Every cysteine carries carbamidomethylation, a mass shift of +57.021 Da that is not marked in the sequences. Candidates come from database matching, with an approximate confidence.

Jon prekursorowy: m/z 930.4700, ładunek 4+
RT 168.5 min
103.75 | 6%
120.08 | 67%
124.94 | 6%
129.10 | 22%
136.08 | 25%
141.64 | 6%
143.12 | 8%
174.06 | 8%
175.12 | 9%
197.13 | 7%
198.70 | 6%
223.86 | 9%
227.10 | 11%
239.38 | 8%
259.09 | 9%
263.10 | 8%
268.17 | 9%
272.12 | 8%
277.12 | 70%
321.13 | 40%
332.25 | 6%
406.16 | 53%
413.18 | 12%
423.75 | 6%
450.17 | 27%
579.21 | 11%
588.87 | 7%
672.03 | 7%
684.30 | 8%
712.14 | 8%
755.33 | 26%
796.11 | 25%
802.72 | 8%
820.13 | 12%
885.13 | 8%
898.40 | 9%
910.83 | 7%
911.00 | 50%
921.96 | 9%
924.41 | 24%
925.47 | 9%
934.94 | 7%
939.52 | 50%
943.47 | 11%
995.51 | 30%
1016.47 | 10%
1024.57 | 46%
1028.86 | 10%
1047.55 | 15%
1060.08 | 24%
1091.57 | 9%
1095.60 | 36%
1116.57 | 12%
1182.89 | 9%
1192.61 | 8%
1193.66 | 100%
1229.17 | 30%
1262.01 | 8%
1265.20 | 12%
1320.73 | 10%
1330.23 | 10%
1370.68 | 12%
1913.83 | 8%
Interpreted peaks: 911.00 -> y(18)++; 939.52 -> y(19)++; 1024.57 -> y(21)++; 1060.08 -> y(22)++; 1095.60 -> y(23)++; 1193.66 -> y(25)++; 796.11 -> y(25)+++; 1229.17 -> y(26)++; 1047.55 -> y(32)+++; 174.06 -> b(1); 321.13 -> b(2); 450.17 -> b(3); 579.21 -> b(4); 129.10 -> y(1)-H2O; 197.13 -> internal PV; 227.10 -> internal EP; 259.09 -> internal EE; 268.17 -> internal APV; 272.12 -> internal AEA; 277.12 -> internal FE; 406.16 -> internal FEE; 413.18 -> internal PEW; 120.08 -> imm. F
Assignment: (+42.01)-MFEEPEWAEAAPVAAGLGPVISRPPPAASSQNKGSK, good
PTMs: acetylation on the N-terminus
Chemical formula: C165H256N44O52S
Monoisotopic mass: 3717.8461 Da
Matched intensity: 64%
Protein's organism: Homo sapiens
Neutral mass: 3717.851 Da
Residues the ladder does not order: P5-A10, P12-V13, G16-L17, P19-K36

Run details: The biological source of the sample is Homo sapiens. Proteins were subjected to digestion with trypsin. For these spectra the fragmentation method was HCD.